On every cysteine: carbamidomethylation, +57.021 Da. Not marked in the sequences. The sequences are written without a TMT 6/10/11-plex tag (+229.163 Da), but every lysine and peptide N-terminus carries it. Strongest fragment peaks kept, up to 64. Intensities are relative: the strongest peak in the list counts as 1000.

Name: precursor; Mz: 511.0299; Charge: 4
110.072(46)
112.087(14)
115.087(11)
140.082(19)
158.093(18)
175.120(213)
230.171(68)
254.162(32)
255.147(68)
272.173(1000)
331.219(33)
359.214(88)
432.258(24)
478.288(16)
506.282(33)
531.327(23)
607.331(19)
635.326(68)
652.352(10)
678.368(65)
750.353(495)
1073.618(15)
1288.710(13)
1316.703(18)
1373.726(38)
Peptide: WGKQDGGEGHVGTVR
Confidence in the match: very likely, 90%
Chemical formula: C83[13C]8H143N25[15N]2O26; Explained intensity: 20%; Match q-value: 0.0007; Source protein: E3 ubiquitin-protein ligase MIB1 (MIB1, Q86YT6); Organism: Homo sapiens; Stretches of unproven order: W1-D5, G6-E8, G12-V14
Assignments:
110.072(46) <imm. H>
112.087(14) <imm. R-NH3>
115.087(11) <unknown>
140.082(19) <unknown>
158.093(18) <y1-NH3>
175.120(213) <y1>
230.171(68) <cleaved tag>
254.162(32) <unknown>
255.147(68) <unknown>
272.173(1000) <unknown>
331.219(33) <unknown>
359.214(88) <unknown>
432.258(24) <y4>
478.288(16) <unknown>
506.282(33) <unknown>
531.327(23) <y5>
607.331(19) <unknown>
635.326(68) <unknown>
652.352(10) <unknown>
678.368(65) <unknown>
750.353(495) <unknown>
1073.618(15) <b5>
1288.710(13) <a8>
1316.703(18) <b8>
1373.726(38) <b9>

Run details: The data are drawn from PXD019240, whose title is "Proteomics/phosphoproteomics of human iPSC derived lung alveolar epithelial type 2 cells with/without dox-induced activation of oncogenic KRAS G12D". The sample was taken from Homo sapiens. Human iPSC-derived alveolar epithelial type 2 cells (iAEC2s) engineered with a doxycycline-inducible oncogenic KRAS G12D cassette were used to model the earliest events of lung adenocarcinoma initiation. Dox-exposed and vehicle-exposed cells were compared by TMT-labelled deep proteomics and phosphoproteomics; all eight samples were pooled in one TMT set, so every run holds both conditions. Digest: trypsin. Mass spectrometer used: Q Exactive HF-X. Charge deconvolution was applied to those fragments whose charge was readable.